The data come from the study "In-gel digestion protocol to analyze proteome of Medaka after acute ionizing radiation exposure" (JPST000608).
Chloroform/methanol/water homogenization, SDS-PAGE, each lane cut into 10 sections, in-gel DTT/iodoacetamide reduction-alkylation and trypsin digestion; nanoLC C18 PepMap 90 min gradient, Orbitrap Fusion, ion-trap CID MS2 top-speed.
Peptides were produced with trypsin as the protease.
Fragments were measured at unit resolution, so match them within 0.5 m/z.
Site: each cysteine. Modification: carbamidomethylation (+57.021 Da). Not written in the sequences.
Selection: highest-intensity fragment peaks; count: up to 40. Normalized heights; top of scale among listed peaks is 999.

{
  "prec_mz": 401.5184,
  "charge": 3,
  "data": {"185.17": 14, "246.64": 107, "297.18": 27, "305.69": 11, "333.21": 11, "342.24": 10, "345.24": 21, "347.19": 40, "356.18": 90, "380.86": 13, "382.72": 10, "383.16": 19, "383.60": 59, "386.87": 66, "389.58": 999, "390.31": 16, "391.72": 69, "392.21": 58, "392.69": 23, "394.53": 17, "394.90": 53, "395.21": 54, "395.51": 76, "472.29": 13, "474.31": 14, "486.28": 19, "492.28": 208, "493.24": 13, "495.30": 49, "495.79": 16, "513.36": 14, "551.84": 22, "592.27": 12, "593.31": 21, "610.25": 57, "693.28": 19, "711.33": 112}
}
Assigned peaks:
m/z 395.21: y3 +YGR
m/z 492.28: y4 +P
m/z 246.64: y4 2+
m/z 593.31: y5 +T
m/z 610.25: b5
m/z 711.33: b6 +T
m/z 356.18: b6 2+
m/z 347.19: b6-H2O 2+
m/z 493.24: y4 M+1
Likeliest peptide: EHDVETPYGR
Confidence in the match: highly likely
Mods: none
Monoisotopic mass: 1201.5364 Da
Mass error: -2.5 ppm
Matched intensity: 29%
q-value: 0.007